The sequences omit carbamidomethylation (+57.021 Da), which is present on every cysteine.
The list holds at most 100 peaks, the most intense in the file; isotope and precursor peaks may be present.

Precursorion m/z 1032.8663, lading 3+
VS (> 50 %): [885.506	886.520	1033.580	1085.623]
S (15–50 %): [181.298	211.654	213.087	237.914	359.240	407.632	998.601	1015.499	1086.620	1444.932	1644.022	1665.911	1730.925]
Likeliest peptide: AWDLAGVEPDITVPM(ox)SEALSIAQDIVALR
Certainty: 0.60
Lower-ranked matches: another sequence or form, 0.40
Annotation: 359.240 y3, 885.506 y8, 998.601 y9, 1085.623 y10, 1665.911 y16-CH4SO, 213.087 internal-PD, 1086.620 y10 M+1

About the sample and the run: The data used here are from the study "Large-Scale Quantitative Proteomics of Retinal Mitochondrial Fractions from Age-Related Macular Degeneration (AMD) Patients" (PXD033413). The material is from Homo sapiens. Sample conditions: material: retinal pigment epithelium, organelle-enriched fraction; clinical group: no AMD (Minnesota Grading System stage 1). Protease for the digest: trypsin. The measurements were made on Orbitrap Fusion Lumos.